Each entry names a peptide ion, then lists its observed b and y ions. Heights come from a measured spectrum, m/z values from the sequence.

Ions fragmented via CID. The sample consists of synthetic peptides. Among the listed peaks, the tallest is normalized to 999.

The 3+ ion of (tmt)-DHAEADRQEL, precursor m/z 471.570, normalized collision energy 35
241.632 362 b2^2
261.145 25 y2
273.156 12 y4^2
277.150 312 b3^2
330.669 12 y5^2
341.672 999 b4^2
345.197 175 b1
366.188 62 y6^2
377.190 225 b5^2
389.203 25 y3
430.709 50 y7^2
434.704 237 b6^2
466.228 50 y8^2
482.256 650 b2
512.754 137 b7^2
534.757 37 y9^2
545.304 62 y4
553.293 112 b3
576.783 162 b8^2
641.305 700 b9^2
660.331 300 y5
682.336 37 b4
731.368 637 y6
860.411 287 y7
931.448 50 y8

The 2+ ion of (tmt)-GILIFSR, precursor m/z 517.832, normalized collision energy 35
175.119 190 y1
262.151 50 y2
287.192 110 b1
374.739 60 y6^2
400.276 390 b2
409.219 90 y3
513.360 180 b3
522.303 40 y4
626.444 999 b4
635.388 260 y5
748.472 80 y6
773.512 559 b5
860.544 390 b6

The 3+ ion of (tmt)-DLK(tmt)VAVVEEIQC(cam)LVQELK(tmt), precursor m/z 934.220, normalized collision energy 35
345.197 100 b1
373.734 30 y4^2
376.276 470 y1
408.273 60 b3^2
423.268 20 y5^2
457.807 120 b4^2
458.281 60 b2
479.810 40 y6^2
489.360 390 y2
493.326 280 b5^2
542.860 360 b6^2
559.826 40 y7^2
592.394 400 b7^2
618.402 390 y3
623.855 30 y8^2
656.916 549 b8^2
680.397 50 y9^2
721.437 859 b9^2
744.918 70 y10^2
746.461 999 y4
777.979 789 b10^2
809.440 40 y11^2
815.539 110 b3
842.008 909 b11^2
845.529 569 y5
858.974 140 y12^2
908.508 200 y13^2
914.608 180 b4
922.024 280 b12^2
944.027 70 y14^2
958.613 310 y6
978.566 859 b13^2
985.645 180 b5
993.561 20 y15^2
1028.100 849 b14^2
1084.713 150 b6
1092.129 360 b15^2
1118.644 410 y7
1156.650 849 b16^2
1172.190 70 y16^2
1183.781 150 b7
1213.193 320 b17^2
1228.732 500 y17^2
1246.703 390 y8
1312.824 250 b8
1359.787 110 y9
1441.867 100 b9
1488.829 120 y10
1554.951 130 b10
1617.872 180 y11
1683.009 50 b11
1716.940 40 y12
1816.009 30 y13
1887.046 20 y14
1956.124 10 b13
1986.114 10 y15

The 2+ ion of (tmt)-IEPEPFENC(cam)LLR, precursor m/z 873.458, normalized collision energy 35
288.203 10 y2
343.254 230 b1
401.287 10 y3
472.297 779 b2
524.766 30 y8^2
561.318 30 y4
569.350 30 b3
637.814 10 y10^2
675.361 280 y5
698.392 410 b4
702.335 60 y11^2
795.445 50 b5
804.403 50 y6
942.513 40 b6
951.472 30 y7
1048.524 509 y8
1071.556 180 b7
1177.567 30 y9
1185.599 60 b8
1274.620 999 y10
1345.630 20 b9
1403.662 290 y11
1458.714 40 b10
1571.798 130 b11

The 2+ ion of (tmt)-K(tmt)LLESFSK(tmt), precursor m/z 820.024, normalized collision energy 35
376.276 220 y1
413.729 10 y5^2
463.308 340 y2
471.823 40 b4^2
515.339 50 b5^2
587.428 919 b1
588.873 170 b6^2
610.376 240 y3
632.389 50 b7^2
697.408 999 y4
700.512 549 b2
813.596 90 b3
826.451 200 y5
939.535 559 y6
942.639 899 b4
1029.671 220 b5
1052.619 909 y7
1176.739 200 b6
1263.771 220 b7